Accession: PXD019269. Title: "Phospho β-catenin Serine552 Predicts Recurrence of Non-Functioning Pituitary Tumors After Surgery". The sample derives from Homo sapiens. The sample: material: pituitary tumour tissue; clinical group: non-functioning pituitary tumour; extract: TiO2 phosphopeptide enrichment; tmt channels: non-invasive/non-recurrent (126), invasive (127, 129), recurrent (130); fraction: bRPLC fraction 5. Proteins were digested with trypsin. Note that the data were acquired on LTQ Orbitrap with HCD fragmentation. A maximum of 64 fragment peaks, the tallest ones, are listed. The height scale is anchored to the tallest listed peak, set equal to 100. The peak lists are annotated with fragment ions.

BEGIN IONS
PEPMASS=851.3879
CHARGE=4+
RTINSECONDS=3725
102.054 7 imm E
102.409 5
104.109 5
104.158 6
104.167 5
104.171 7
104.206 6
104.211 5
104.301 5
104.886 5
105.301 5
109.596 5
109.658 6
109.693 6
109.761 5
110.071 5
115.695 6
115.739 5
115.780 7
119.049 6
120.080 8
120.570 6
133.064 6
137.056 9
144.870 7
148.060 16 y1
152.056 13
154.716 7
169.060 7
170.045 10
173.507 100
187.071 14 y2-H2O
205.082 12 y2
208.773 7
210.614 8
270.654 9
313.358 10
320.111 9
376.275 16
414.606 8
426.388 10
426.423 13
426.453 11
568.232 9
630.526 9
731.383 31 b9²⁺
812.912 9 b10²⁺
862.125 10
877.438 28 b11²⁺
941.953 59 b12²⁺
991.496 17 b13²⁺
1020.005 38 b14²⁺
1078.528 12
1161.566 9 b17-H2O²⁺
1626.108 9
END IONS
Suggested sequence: [+229.1629]-EDMAALEK[+229.1629]DYEEVGVDSVEGEGEEEGE, probability 0.90
Formula: C136[13C]8H222N30[15N]2O60S
Calculated monoisotopic mass: 3401.5234 Da
Error: -0.3 ppm
Explained intensity: 36%
Bond coverage: 8 of 26
Observed mass: 3401.522 Da
Stretches of unproven order: E1-D9, V15-E25